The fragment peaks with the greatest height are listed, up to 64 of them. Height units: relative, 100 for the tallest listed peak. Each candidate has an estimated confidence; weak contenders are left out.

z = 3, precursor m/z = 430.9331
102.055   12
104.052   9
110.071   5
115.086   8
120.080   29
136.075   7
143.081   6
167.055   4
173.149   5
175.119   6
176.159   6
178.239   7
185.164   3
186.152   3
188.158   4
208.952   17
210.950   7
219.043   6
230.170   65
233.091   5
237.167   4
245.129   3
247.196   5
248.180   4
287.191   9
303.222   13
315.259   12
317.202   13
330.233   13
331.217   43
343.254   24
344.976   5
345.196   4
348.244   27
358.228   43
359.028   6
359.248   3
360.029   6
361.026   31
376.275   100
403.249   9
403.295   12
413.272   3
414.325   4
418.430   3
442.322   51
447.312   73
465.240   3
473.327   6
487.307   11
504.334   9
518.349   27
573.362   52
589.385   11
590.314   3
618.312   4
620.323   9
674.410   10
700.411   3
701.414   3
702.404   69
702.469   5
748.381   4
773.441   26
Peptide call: [TMT6plex]-IVMEAAAK[TMT6plex] (0.99)
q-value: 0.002
From protein: Aldehyde dehydrogenase (ALDH3A2, A0ABI7XY13)
Precursor neutral mass: 1289.777 Da
Residues the ladder does not order: none
Fragment ions:
* 376.275 = y1+
* 447.312 = y2+
* 518.349 = y3+
* 589.385 = y4+
* 343.254 = b1+
* 442.322 = b2+
* 573.362 = b3+
* 702.404 = b4+
* 773.441 = b5+
* 359.248 = y1-NH3+
* 700.411 = y5-H2O+
* 315.259 = a1+
* 414.325 = a2+
* 674.410 = a4+
* 115.086 = AA-CO internal
* 143.081 = AA internal
* 102.055 = E immonium
* 104.052 = M immonium
* 230.170 = tag ion

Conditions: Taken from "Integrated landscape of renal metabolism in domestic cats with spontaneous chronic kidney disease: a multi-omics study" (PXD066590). Derived from Felis catus. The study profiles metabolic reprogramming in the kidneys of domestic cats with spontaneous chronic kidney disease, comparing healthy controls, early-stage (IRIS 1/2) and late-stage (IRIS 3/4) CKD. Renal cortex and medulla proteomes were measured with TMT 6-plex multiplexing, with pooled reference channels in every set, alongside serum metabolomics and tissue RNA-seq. Sample details: material: kidney cortex. The digest was prepared with trypsin. Data acquired on Orbitrap Fusion Lumos.